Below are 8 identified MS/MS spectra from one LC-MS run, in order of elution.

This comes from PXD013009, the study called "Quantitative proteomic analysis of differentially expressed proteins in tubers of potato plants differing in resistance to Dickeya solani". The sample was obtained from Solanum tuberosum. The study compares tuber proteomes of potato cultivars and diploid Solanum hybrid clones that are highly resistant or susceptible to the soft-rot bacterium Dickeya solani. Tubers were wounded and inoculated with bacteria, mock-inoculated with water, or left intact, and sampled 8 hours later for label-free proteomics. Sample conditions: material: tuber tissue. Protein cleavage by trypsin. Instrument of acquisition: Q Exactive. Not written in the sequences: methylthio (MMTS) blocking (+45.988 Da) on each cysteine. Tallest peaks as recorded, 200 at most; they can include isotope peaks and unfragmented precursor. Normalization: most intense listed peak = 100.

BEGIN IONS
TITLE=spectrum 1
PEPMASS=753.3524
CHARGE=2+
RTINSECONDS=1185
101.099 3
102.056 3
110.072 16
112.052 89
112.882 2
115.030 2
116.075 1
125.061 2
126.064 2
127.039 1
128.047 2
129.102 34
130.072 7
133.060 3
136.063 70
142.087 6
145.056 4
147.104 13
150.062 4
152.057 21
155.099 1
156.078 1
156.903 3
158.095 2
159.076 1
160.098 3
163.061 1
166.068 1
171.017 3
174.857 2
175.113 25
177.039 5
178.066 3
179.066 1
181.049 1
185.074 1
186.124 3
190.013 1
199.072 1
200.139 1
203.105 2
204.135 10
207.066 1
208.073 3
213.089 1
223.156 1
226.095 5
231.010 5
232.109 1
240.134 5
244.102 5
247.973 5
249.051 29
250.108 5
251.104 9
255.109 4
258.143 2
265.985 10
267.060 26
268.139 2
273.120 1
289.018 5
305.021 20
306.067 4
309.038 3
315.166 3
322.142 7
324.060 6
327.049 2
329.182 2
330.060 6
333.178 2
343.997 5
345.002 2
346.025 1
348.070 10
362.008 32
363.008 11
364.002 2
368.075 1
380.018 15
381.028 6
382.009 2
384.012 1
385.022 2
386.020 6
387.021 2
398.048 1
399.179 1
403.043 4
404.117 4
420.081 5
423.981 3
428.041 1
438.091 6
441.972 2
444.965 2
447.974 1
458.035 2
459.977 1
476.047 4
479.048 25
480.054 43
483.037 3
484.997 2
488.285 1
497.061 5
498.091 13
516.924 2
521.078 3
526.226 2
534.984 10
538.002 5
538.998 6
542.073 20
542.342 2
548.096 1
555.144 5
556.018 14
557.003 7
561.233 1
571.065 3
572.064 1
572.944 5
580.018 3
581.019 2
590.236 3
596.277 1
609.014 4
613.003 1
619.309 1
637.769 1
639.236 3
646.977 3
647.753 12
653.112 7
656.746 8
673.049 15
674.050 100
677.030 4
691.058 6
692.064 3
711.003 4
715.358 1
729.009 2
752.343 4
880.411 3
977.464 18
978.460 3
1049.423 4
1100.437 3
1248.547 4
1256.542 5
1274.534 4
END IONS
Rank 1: KEAKEEEEEAEGK
Probability: 0.90
Next best: nothing close
Explained peaks: 102.056 Imm-E, 129.102 y1-H2O, 186.124 y2-H2O, 204.135 y2, 240.134 b2-H2O, 258.143 b2, 315.166 y3-H2O, 329.182 b3, 333.178 y3, 715.358 b6, 1049.423 y9, 1248.547 y11

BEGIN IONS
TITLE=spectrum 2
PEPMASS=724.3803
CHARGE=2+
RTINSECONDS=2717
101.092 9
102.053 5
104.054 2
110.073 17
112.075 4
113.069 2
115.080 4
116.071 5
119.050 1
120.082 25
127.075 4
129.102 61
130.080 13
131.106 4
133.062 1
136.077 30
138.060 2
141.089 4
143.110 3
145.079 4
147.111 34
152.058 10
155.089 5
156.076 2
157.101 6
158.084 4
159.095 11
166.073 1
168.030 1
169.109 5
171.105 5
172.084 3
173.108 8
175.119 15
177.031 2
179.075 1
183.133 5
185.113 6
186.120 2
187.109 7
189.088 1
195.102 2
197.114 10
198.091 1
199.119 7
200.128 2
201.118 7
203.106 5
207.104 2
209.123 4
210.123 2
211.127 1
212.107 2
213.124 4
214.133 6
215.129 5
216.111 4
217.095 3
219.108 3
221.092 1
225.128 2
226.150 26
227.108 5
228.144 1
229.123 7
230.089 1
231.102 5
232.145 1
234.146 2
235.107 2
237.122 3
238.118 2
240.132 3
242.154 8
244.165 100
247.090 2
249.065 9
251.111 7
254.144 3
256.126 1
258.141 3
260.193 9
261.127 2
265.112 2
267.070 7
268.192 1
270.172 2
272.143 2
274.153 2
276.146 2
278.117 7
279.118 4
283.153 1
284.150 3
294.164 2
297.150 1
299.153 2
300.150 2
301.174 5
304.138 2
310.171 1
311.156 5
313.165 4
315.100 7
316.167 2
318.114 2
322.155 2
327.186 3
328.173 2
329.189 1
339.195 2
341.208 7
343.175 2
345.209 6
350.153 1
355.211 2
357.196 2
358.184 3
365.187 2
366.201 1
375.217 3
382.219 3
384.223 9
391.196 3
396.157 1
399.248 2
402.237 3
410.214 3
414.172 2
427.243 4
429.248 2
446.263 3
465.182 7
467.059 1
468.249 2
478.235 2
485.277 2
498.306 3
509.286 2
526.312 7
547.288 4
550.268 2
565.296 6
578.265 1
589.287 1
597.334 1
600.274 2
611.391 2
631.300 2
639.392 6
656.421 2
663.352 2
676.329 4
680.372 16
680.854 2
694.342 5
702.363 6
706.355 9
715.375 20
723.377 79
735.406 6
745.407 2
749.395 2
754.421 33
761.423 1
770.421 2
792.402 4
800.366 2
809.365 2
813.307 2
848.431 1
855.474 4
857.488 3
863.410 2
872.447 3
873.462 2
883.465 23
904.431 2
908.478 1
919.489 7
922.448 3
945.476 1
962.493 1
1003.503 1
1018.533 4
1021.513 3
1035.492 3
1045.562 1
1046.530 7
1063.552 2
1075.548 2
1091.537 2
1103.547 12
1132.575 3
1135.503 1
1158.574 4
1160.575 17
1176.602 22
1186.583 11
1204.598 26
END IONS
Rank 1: GRNVVLDEYGTPK
Probability: 0.99
Next best: nothing close
Explained peaks: 129.102 y1-H2O, 136.077 Imm-Y, 147.111 y1, 214.133 b2, 244.165 y2, 328.173 b3, 345.209 y3, 384.223 y4-H2O, 399.248 a4, 402.237 y4, 410.214 b4-NH3, 427.243 b4, 509.286 b5-NH3, 526.312 b5, 547.288 y5-H2O, 565.296 y5, 639.392 b6, 676.329 y6-H2O, 694.342 y6, 715.375 prec-H2O 2+, 754.421 b7, 809.365 y7, 855.474 a8, 883.465 b8, 904.431 y8-H2O, 922.448 y8, 1003.503 y9-H2O, 1018.533 a9, 1021.513 y9, 1046.530 b9, 1075.548 a10, 1103.547 b10, 1176.602 a11, 1186.583 b11-H2O, 1204.598 b11

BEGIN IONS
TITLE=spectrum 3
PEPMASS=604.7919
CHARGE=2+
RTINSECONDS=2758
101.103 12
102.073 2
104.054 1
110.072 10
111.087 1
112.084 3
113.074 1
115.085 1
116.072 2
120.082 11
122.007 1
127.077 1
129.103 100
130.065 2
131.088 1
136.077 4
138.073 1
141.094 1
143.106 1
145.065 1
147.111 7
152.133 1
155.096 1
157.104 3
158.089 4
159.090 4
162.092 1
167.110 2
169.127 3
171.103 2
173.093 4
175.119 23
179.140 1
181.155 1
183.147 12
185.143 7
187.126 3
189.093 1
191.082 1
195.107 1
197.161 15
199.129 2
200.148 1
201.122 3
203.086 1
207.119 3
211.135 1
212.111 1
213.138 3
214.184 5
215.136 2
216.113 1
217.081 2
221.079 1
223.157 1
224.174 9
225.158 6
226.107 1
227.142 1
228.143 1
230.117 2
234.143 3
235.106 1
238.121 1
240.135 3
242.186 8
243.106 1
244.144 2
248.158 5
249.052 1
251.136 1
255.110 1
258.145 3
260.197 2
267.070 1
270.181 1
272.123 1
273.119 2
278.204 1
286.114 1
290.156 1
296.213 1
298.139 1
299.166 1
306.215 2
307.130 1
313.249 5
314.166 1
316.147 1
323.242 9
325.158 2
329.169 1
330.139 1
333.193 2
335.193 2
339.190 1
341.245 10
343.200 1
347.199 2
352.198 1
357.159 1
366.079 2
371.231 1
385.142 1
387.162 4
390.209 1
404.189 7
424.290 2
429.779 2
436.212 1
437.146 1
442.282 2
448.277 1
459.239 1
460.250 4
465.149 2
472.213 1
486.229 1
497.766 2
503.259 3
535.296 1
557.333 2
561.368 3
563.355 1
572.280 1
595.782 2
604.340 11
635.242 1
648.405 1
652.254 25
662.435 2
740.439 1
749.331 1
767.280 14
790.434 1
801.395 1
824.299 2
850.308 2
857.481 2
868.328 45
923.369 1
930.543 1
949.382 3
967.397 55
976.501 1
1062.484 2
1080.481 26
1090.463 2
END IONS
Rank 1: KLVTDCVGGDR
Probability: 0.99
Next best: nothing close
Explained peaks: 175.119 y1, 201.122 VT internal, 217.081 TD internal, 224.174 b2-H2O, 225.158 b2-NH3, 242.186 b2, 273.119 y2-NH3, 298.139 VTD-H2O internal, 316.147 VTD internal, 323.242 b3-H2O, 330.139 y3-NH3, 366.079 TDC internal, 387.162 y4-NH3, 404.189 y4, 424.290 b4-H2O, 465.149 VTDC internal, 486.229 y5-NH3, 503.259 y5, 557.333 b5, 595.782 prec-H2O 2+, 652.254 y6, 767.280 y7, 868.328 y8, 949.382 y9-H2O, 967.397 y9, 1080.481 y10

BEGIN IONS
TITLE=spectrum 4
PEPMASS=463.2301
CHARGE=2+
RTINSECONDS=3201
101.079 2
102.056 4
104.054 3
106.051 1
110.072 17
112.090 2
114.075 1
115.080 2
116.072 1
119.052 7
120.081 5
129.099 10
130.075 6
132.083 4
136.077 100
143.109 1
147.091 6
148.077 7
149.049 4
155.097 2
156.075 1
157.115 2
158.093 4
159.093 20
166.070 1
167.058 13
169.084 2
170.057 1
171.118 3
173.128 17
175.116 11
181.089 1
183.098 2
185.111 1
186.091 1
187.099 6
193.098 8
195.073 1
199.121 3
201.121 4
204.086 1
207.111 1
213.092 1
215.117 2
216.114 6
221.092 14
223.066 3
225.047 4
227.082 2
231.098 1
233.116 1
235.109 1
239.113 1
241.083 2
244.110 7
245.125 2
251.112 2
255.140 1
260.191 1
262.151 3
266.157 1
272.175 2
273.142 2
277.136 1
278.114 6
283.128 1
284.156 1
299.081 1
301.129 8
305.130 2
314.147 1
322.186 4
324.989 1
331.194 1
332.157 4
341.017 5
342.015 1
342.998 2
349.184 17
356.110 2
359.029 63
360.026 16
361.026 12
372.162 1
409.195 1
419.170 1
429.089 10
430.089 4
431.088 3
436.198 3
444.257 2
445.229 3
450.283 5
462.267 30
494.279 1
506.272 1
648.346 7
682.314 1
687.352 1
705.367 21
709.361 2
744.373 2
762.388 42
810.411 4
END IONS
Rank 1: YGGWLSSR
Probability: 0.98
Next best: nothing close
Explained peaks: 136.077 Imm-Y, 158.093 y1-NH3, 159.093 Imm-W, 173.128 LS-CO internal, 175.116 y1, 193.098 a2, 201.121 LS internal, 216.114 GW-CO internal, 221.092 b2, 244.110 GW internal, 245.125 y2-NH3, 262.151 y2, 278.114 b3, 301.129 GGW internal, 332.157 y3-NH3, 349.184 y3, 444.257 y4-H2O, 648.346 y5, 687.352 y6-H2O, 705.367 y6, 744.373 y7-H2O, 762.388 y7

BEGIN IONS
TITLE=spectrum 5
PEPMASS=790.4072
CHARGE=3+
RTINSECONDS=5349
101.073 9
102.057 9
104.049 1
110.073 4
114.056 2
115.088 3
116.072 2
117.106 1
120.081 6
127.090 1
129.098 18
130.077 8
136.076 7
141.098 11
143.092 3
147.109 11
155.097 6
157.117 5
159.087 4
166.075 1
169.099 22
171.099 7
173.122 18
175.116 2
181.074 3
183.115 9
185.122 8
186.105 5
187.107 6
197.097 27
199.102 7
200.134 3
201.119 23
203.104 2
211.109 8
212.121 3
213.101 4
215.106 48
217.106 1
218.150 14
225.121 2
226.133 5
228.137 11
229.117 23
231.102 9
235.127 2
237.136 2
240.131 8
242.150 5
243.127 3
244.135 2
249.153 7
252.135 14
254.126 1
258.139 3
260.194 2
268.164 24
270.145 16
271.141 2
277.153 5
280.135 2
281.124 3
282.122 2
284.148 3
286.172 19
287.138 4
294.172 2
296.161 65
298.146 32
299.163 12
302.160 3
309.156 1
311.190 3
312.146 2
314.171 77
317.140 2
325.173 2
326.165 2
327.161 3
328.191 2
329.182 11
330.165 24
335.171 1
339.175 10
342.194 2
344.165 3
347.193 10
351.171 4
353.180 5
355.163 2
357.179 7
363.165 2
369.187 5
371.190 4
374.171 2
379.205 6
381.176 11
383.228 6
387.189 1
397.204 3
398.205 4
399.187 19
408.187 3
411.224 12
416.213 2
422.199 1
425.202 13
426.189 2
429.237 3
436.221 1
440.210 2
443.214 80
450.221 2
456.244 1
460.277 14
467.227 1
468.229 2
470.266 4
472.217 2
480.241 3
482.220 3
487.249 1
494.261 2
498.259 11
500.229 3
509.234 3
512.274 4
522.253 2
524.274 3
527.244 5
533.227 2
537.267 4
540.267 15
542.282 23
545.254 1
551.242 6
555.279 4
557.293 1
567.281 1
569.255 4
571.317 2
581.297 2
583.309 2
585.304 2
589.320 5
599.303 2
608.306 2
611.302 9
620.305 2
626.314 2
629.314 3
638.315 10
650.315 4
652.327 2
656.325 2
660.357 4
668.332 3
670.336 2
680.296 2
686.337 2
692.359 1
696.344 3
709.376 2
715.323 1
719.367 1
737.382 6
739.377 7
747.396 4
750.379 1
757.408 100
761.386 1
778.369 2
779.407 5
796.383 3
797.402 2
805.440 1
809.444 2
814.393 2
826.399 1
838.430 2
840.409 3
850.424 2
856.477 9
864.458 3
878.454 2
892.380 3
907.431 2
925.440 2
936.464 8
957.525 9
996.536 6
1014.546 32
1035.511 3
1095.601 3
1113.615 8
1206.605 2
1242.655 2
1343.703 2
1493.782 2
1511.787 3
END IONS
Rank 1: [Acetyl]-ATVEVQSTPATEVGTVPAEIEAK
Probability: 0.98
Next best: nothing close
Explained peaks: 102.057 Imm-E, 114.056 b1, 187.107 a2, 211.109 VE-H2O internal, 215.106 b2, 218.150 y2, 229.117 VE internal, 252.135 TPA-H2O internal, 268.164 VPA internal, 270.145 TPA internal, 296.161 b3-H2O, 314.171 b3, 329.182 y3-H2O, 330.165 y3-NH3, 347.193 y3, 357.179 EVQ internal, 371.190 TPAT internal, 379.205 y7 2+, 387.189 TEVG internal, 399.187 PATE internal, 411.224 PAEI internal, 416.213 VQST internal, 425.202 b4-H2O, 429.237 TVEV internal, 443.214 b4, 456.244 VEVQ internal, 460.277 y4, 470.266 y9-H2O 2+, 498.259 PATEV internal, 524.274 b5-H2O, 540.267 PAEIE internal, 542.282 b5, 555.279 PATEVG internal, 589.320 y5, 611.302 PAEIEA internal, 652.327 b6-H2O, 660.357 y6, 670.336 b6, 747.396 y15-H2O 2+, 757.408 y7, 840.409 b8-H2O, 856.477 y8, 957.525 y9, 996.536 y10-H2O, 1014.546 y10, 1095.601 y11-H2O, 1113.615 y11, 1242.655 y12, 1343.703 y13, 1493.782 y15-H2O, 1511.787 y15

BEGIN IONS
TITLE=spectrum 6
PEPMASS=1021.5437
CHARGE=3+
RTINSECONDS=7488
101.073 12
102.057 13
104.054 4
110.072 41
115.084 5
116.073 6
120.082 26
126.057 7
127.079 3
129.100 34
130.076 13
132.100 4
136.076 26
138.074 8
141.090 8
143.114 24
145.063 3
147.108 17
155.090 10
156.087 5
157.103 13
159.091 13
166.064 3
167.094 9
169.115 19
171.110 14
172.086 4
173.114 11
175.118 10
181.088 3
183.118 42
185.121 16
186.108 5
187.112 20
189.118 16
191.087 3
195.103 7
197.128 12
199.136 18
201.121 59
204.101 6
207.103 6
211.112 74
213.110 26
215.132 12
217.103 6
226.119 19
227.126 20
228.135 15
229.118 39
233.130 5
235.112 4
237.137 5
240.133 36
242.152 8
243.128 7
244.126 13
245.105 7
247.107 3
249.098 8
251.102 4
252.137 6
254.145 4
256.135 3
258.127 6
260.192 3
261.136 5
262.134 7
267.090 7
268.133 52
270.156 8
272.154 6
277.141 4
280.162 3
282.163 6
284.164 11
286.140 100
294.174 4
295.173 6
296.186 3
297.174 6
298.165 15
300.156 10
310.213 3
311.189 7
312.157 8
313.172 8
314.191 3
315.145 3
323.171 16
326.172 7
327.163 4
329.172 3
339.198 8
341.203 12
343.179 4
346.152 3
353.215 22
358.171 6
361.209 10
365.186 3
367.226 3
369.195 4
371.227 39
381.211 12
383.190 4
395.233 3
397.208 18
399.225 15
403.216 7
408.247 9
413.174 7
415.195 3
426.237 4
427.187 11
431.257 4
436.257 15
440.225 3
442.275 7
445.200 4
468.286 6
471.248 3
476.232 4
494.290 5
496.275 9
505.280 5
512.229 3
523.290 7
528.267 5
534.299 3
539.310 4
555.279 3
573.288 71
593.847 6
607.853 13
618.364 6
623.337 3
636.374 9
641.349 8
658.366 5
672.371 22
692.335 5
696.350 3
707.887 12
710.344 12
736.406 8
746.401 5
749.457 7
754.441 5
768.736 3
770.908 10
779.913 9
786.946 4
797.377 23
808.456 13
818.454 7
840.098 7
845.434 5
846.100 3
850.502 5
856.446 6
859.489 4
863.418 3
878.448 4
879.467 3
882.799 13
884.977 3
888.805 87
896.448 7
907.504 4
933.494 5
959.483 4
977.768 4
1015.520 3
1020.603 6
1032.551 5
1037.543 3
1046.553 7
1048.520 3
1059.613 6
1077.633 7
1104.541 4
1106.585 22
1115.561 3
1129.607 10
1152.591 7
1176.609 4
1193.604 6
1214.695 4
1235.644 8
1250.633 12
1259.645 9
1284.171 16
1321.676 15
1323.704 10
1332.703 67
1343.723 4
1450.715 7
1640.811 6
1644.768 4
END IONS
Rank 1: EVGLPPGALSILTGLGHEAGSPLVSHPDVDK
Probability: 0.90
Next best: nothing close
Explained peaks: 102.057 a1, 110.072 Imm-H, 201.121 a2, 226.119 PGA internal, 228.135 GLG internal, 229.118 b2, 242.152 GAL internal, 244.126 y2-H2O, 252.137 PPG internal, 268.133 b3-H2O, 286.140 b3, 310.213 PLV internal, 312.157 PDV internal, 323.171 PPGA internal, 361.209 y3, 371.227 a4, 381.211 b4-H2O, 399.225 b4, 426.237 PGALS internal, 436.257 PPGAL internal, 476.232 y4, 496.275 b5, 523.290 PPGALS internal, 534.299 PLVSH internal, 555.279 y5-H2O, 573.288 y5, 692.335 y6-H2O, 710.344 y6, 797.377 y7, 896.448 y8, 1106.585 y10, 1193.604 y11, 1235.644 y25 2+, 1250.633 y12, 1284.171 y26 2+, 1321.676 y13, 1323.704 y27-H2O 2+, 1332.703 y27 2+, 1450.715 y14

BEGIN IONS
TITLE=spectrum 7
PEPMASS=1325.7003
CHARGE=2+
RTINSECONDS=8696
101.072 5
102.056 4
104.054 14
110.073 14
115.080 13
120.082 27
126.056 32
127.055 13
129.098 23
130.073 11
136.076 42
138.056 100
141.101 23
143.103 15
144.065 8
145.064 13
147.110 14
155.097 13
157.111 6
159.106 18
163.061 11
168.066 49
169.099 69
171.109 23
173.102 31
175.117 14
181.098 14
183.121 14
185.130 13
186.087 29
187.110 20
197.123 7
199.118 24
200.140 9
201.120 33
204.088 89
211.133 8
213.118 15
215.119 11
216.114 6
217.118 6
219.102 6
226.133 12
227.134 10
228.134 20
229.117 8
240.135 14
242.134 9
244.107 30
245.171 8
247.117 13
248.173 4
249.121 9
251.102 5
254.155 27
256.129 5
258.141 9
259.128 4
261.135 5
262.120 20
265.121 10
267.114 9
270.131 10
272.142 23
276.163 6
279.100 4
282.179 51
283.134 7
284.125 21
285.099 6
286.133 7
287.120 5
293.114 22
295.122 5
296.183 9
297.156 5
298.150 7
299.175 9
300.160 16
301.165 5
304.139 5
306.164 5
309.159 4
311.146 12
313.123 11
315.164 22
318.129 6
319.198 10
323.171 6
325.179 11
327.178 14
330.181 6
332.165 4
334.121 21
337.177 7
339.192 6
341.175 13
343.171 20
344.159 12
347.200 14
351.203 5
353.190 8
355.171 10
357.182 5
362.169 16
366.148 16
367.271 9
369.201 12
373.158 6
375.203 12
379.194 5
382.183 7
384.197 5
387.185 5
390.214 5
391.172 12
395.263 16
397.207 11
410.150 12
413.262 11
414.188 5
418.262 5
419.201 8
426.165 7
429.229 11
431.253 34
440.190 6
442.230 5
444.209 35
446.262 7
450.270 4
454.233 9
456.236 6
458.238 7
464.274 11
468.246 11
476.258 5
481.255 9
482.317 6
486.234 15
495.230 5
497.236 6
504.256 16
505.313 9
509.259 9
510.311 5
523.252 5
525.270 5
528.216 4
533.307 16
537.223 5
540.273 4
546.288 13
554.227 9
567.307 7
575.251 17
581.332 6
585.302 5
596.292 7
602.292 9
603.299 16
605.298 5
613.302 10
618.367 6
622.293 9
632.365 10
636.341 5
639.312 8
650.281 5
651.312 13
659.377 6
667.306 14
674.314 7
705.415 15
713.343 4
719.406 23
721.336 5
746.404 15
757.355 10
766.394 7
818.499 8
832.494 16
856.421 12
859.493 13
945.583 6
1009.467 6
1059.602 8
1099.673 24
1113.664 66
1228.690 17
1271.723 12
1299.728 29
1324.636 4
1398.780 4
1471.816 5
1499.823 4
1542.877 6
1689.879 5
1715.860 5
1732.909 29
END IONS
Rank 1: YEFNLVDGAVATVGDPALLSLSVATK
Probability: 0.90
Next best: nothing close
Explained peaks: 102.056 Imm-E, 120.082 Imm-F, 136.076 Imm-Y, 265.121 a2, 293.114 b2, 319.198 y3, 554.227 b4, 639.312 a5, 650.281 b5-NH3, 667.306 b5, 705.415 y7, 818.499 y8, 1009.467 b9, 1099.673 y11, 1271.723 y13, 1542.877 y16

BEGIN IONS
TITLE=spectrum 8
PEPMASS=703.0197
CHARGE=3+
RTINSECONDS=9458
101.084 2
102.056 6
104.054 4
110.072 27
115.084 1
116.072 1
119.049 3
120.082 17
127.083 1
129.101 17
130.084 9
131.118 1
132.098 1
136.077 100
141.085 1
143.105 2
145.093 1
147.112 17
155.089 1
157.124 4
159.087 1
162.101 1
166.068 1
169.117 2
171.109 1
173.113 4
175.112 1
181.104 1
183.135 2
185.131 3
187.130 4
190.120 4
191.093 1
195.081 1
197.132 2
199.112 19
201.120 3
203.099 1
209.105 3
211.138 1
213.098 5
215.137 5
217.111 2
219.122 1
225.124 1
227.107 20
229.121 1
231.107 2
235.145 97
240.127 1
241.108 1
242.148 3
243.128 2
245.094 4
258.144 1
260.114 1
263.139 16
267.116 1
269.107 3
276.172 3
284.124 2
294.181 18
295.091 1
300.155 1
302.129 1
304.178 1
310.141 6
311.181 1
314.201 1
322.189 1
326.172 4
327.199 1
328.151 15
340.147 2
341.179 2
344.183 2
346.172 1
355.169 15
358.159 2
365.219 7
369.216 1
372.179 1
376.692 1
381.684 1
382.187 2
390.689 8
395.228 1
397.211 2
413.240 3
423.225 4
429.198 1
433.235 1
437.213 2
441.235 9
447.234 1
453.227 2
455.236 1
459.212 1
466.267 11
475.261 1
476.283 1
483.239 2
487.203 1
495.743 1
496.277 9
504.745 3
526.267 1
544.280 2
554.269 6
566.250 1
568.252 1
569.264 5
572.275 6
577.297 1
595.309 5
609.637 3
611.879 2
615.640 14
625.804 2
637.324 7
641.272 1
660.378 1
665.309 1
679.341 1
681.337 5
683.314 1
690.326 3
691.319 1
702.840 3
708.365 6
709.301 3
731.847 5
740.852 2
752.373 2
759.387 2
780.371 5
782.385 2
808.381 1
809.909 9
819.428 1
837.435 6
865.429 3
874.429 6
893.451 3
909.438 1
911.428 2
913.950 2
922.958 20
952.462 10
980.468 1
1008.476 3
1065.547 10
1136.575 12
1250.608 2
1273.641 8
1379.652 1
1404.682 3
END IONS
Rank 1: YVPETLMHALDELETAFK
Probability: 0.99
Next best: nothing close
Explained peaks: 102.056 Imm-E, 104.054 Imm-M, 110.072 Imm-H, 120.082 Imm-F, 129.101 y1-H2O, 136.077 Imm-Y, 147.112 y1, 209.105 HA internal, 215.137 TL internal, 225.124 y4-NH3 2+, 235.145 a2, 263.139 b2, 269.107 MH internal, 276.172 y2-H2O, 294.181 y2, 300.155 ALD internal, 310.141 PET-H2O internal, 322.189 HAL internal, 326.172 VPE internal, 328.151 PET internal, 340.147 LDE-H2O internal, 344.183 ETL internal, 358.159 LDE internal, 365.219 y3, 372.179 ELE internal, 382.187 LMH internal, 429.198 ALDE internal, 437.213 HALD internal, 441.235 PETL internal, 453.227 LMHA internal, 466.267 y4, 483.239 TLMH internal, 487.203 DELE internal, 572.275 b5-H2O, 577.297 y5-H2O, 595.309 y5, 615.640 y16 3+, 637.324 y11 2+, 759.387 y13 2+, 809.909 y14 2+, 819.428 y7-H2O, 837.435 y7, 865.429 y15-H2O 2+, 874.429 y15 2+, 913.950 y16-H2O 2+, 922.958 y16 2+, 952.462 y8, 1065.547 y9, 1136.575 y10, 1273.641 y11, 1404.682 y12